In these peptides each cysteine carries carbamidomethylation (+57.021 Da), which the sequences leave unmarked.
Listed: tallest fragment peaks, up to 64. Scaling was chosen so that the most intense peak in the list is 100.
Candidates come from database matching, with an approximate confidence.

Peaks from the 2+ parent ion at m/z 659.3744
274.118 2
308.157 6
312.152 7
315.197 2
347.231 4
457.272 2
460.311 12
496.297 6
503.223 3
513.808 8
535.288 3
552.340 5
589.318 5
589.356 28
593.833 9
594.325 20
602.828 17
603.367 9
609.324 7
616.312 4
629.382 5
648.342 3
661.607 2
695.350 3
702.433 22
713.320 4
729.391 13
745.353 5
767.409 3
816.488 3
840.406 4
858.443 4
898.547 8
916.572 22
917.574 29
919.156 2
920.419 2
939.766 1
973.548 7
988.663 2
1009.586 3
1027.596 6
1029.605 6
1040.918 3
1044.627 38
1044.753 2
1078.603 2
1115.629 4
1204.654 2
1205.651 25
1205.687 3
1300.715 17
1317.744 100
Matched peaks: y3 (347.231), y4 (460.311), y5 (589.356), y6 (702.433), y7 (916.572), y8 (1044.627), y9 (1204.654), y9^2 (602.828), b2 (274.118), b4 (616.312), b5 (729.391), b6 (858.443), y7-H2O (898.547), y8-NH3 (1027.596), y8-H2O^2 (513.808), y9-H2O^2 (593.833), y9-NH3^2 (594.325), prec (1317.744), int. CQK[hydroxyisobutyryl] (503.223)
Likeliest peptide: ICQK[hydroxyisobutyryl]IELSIK (prob. 90%)
Formula: C58H104N14O18S
Monoisotopic mass: 1316.7374 Da
Precursor mass error: -2.4 ppm
Explained intensity: 63%
Bonds covered: 7 of 9
Source protein: Acyloxyacyl hydrolase (Aoah, O35298)
Position in protein: 167-176
Taxon: Mus musculus
Measured neutral mass: 1316.734 Da

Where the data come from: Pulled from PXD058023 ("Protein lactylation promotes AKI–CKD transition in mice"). The sample analysed here came from Mus musculus. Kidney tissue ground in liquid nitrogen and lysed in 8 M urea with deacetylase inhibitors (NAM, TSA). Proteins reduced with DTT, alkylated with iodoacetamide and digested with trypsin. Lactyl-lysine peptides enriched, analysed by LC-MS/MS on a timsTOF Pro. The sample: material: kidney. The sample was digested using trypsin. Instrument for these spectra: timsTOF Pro. Processing: isotope clusters collapsed and converted to charge 1; other peaks left as measured.